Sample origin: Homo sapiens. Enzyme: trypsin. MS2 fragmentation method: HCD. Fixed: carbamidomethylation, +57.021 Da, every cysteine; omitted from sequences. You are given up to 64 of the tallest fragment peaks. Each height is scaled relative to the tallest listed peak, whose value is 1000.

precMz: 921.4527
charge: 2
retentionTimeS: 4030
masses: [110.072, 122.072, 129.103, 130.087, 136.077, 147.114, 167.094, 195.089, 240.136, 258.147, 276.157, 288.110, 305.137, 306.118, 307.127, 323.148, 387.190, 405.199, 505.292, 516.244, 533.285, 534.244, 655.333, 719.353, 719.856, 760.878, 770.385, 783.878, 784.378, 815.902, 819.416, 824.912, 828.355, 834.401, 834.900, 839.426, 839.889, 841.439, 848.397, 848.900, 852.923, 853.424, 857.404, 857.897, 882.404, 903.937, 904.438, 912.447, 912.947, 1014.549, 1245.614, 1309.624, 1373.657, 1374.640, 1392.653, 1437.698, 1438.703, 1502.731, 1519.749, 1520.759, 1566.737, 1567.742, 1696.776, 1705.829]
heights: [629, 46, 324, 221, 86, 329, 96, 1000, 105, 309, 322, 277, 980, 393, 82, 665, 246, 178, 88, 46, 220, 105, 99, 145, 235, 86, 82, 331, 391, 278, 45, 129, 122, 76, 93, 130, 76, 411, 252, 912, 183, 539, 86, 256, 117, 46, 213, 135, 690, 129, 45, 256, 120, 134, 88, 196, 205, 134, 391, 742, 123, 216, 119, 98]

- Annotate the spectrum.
  y1 at 147.114 | y2 at 276.157 | y3 at 405.199 | y4 at 534.244 | y6 at 828.355 | y10 at 1309.624 | y12 at 1519.749 | y14^2 at 852.923 | b2 at 195.089 | b3 at 323.148 | b5 at 533.285 | b9 at 1014.549 | b12 at 1437.698 | b12^2 at 719.353 | b13 at 1566.737 | b13^2 at 783.878 | b14^2 at 848.397 | y1-18 at 129.103 | y1-17 at 130.087 | y2-18 at 258.147 | y3-18 at 387.190 | y12-17 at 1502.731 | y13-17^2 at 815.902 | b3-18 at 305.137 | b3-17 at 306.118 | b14-17^2 at 839.889 | a2 at 167.094 | a5 at 505.292 | precursor-18^2 at 912.447 | precursor-17^2 at 912.947 | immonium H at 110.072 | immonium Y at 136.077 | b12^2 isotope at 719.856 | b13^2 isotope at 784.378 | b12 isotope at 1438.703 | b13 isotope at 1567.742

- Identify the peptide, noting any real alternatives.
  HGQPIPRVEYMEEEK - 99%